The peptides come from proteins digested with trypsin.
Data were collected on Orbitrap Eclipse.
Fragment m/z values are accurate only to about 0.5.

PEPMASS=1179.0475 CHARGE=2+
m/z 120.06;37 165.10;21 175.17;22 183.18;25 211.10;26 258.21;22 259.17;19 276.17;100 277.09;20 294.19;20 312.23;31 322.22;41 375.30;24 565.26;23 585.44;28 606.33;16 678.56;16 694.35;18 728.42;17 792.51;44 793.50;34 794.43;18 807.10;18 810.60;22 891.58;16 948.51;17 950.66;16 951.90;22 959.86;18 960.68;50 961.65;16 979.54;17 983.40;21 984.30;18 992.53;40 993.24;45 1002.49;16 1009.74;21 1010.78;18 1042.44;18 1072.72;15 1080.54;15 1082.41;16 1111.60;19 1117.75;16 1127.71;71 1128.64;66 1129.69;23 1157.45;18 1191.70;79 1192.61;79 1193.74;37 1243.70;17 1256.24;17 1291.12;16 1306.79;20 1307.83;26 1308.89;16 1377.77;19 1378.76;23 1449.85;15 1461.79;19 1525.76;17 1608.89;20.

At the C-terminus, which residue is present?
Arginine, written R.

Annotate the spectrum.
175.17  y1
322.22  y2
565.26  y5
694.35  y6
1191.70  y11
1377.77  y13
276.17  b2
375.30  b3
585.44  b5
258.21  b2-H2O
1461.79  b13-H2O

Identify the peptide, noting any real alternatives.
FQVPLTFM[+15.9949]ADPSEALEAGDM[+15.9949]R
Confidence: 0.99

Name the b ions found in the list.
b2, b3 and b5.

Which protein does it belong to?
Endonuclease/exonuclease/phosphatase family protein (TGME49_293190, A0A125YFF2), residues 638 to 658.